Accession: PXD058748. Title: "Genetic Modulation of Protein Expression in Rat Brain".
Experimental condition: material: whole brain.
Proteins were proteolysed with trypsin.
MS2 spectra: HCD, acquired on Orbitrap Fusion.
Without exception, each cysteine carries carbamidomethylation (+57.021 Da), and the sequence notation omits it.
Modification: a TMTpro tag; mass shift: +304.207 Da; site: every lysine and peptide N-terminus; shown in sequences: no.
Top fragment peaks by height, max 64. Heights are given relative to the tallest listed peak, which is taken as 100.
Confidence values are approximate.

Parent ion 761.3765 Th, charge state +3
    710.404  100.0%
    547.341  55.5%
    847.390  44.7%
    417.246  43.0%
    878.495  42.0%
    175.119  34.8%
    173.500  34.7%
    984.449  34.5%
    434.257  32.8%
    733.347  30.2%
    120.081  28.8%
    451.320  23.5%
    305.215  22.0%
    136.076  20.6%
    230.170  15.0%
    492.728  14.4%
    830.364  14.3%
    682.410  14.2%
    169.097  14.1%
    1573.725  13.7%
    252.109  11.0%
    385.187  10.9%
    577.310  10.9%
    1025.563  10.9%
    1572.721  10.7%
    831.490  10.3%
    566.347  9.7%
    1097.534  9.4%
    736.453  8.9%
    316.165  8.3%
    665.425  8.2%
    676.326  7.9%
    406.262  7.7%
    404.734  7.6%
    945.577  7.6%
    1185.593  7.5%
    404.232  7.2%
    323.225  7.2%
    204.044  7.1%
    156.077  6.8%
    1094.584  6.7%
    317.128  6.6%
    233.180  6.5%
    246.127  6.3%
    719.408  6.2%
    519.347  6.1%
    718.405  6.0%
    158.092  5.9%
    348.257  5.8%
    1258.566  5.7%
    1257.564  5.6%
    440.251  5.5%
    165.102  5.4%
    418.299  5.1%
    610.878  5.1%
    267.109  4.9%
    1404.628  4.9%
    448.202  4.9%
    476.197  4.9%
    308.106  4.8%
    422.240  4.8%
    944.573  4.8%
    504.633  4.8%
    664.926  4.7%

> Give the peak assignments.
y1 175.119
y3 417.246
y6 676.326
y7 733.347
y8 847.390
y9 984.449
y9 2+ 492.728
y10 1097.534
y11 1257.564
y12 1404.628
y14 1572.721
b1 434.257
b2 547.341
b3 710.404
b5 878.495
b6 1025.563
b7 1185.593
y1-NH3 158.092
y8-NH3 830.364
a1 406.262
a2 519.347
a3 682.410
internal-PA 169.097
internal-HN 252.109
internal-FC 308.106
internal-PAF 316.165
internal-PAFC 476.197
immonium F 120.081
immonium Y 136.076
intact tag 305.215
y11 13C 1258.566
y14 13C 1573.725

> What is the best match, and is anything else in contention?
ELYPAFCIHNGGSDLER
Probability: 0.99

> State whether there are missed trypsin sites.
It has none.

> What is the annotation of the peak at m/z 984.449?
Peak at m/z 984.449, assigned y9: the last 9 residues (HNGGSDLER), charge 1+.

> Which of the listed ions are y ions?
y1, y3, y6, y7, y8, y9, y10, y11, y12 and y14.

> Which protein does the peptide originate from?
Ubiquitin-protein ligase E3C (Ube3c, D3ZHB7), residues 1028 to 1044 (other genes whose proteins hold it: 1).